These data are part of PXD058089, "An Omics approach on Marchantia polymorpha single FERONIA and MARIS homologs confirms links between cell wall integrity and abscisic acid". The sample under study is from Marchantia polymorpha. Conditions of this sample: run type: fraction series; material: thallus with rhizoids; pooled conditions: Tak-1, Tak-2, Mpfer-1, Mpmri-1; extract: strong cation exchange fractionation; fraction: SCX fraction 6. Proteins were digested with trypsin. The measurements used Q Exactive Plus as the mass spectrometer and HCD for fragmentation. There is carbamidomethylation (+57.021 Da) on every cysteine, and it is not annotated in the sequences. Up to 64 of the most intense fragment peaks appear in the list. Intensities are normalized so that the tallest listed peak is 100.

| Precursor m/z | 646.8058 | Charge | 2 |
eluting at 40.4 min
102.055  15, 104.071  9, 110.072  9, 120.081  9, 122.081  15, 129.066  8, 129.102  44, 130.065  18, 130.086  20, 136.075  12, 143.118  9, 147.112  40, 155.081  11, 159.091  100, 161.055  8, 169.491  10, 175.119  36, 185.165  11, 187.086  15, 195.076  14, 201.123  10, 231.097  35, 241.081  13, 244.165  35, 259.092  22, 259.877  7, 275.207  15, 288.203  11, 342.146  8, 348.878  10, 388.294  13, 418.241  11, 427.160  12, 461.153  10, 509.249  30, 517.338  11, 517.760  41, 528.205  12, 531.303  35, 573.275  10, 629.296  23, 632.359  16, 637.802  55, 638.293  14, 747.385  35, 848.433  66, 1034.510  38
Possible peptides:
#1 EEWTDDELKK 0.99
PTMs: none
Mass error: +3.0 ppm
Measured neutral mass: 1291.597 Da
Fragment matches:
102.055  15 a1, 104.071  9 unassigned, 110.072  9 unassigned, 120.081  9 unassigned, 122.081  15 unassigned, 129.066  8 unassigned, 129.102  44 y1-H2O, 130.065  18 unassigned, 130.086  20 y1-NH3, 136.075  12 unassigned, 143.118  9 unassigned, 147.112  40 y1, 155.081  11 unassigned, 159.091  100 immonium W, 161.055  8 unassigned, 169.491  10 unassigned, 175.119  36 unassigned, 185.165  11 unassigned, 187.086  15 unassigned, 195.076  14 unassigned, 201.123  10 unassigned, 231.097  35 a2, 241.081  13 b2-H2O, 244.165  35 unassigned, 259.092  22 b2, 259.877  7 unassigned, 275.207  15 y2, 288.203  11 unassigned, 342.146  8 unassigned, 348.878  10 unassigned, 388.294  13 y3, 418.241  11 unassigned, 427.160  12 b3-H2O, 461.153  10 int. TDDE, 509.249  30 y8-NH3 2+, 517.338  11 y4, 517.760  41 y8 2+, 528.205  12 b4-H2O, 531.303  35 unassigned, 573.275  10 y9-H2O 2+, 629.296  23 unassigned, 632.359  16 y5, 637.802  55 p-H2O 2+, 638.293  14 p-NH3 2+, 747.385  35 y6, 848.433  66 y7, 1034.510  38 y8